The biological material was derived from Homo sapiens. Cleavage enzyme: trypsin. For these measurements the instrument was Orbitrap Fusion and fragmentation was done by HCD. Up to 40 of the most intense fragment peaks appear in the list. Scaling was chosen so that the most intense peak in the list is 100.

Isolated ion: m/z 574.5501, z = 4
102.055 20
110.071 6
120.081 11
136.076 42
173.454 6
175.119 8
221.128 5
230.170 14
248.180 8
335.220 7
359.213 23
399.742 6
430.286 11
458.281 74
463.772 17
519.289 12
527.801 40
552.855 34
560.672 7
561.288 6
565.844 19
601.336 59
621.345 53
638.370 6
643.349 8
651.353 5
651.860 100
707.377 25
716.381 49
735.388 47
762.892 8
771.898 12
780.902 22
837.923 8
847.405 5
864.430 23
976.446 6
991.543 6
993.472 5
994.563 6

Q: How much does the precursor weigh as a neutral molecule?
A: 2294.171 Da; that is (m/z − 1.00728) times 4.

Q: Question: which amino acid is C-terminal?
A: The residue is arginine (R).

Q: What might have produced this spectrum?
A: (tmt)-EVYNEETFQQEHK(tmt)R 99%

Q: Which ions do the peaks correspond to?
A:
ion	m/z
immonium E	102.055
immonium H	110.071
immonium F	120.081
immonium Y	136.076
y1	175.119
tag ion	230.170
y3^2+	335.220
b1	359.213
y4^2+	399.742
a2	430.286
b2	458.281
y5^2+	463.772
y6-NH3^2+	519.289
y6^2+	527.801
y7^2+	601.336
b3	621.345
y8-NH3^2+	643.349
y8^2+	651.860
y9-H2O^2+	707.377
y9^2+	716.381
b4	735.388
y10-H2O^2+	771.898
y10^2+	780.902
y11^2+	837.923
b5-NH3	847.405
b5	864.430
b6-NH3	976.446
b6	993.472

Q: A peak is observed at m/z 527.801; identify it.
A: Assignment for m/z 527.801: y6^2+, i.e. the last 6 residues (QQEHKR), charge 2+.